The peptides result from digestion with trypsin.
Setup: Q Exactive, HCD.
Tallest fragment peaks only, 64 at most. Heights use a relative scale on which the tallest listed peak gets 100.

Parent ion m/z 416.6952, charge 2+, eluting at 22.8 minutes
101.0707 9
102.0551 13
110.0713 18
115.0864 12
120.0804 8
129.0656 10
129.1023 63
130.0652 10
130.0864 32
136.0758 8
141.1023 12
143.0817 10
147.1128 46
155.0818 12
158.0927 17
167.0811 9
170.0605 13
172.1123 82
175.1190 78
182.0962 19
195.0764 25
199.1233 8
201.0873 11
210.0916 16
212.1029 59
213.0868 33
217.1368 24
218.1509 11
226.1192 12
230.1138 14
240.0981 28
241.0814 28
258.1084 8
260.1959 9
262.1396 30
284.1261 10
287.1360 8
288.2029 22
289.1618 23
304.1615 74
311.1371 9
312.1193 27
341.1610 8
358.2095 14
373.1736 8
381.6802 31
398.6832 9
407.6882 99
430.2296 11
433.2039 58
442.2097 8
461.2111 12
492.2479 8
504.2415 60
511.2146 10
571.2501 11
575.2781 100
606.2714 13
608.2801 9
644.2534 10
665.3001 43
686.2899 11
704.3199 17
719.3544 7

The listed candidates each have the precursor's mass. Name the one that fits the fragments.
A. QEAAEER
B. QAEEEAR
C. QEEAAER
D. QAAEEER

A, i.e. QEAAEER.

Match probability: 99%
Matched peaks: a(1) 101.0707 | imm(E) 102.0551 | int. AA-CO 115.0864 | int. AA 143.0817 | y(1)-NH3 158.0927 | y(1) 175.1190 | int. EA 201.0873 | a(2) 230.1138 | b(2)-H2O 240.0981 | b(2)-NH3 241.0814 | b(2) 258.1084 | y(2)-NH3 287.1360 | y(2) 304.1615 | b(3)-H2O 311.1371 | b(3)-NH3 312.1193 | precursor-H2O^2 407.6882 | y(3) 433.2039 | y(4) 504.2415 | b(5)-H2O 511.2146 | y(5) 575.2781 | y(6) 704.3199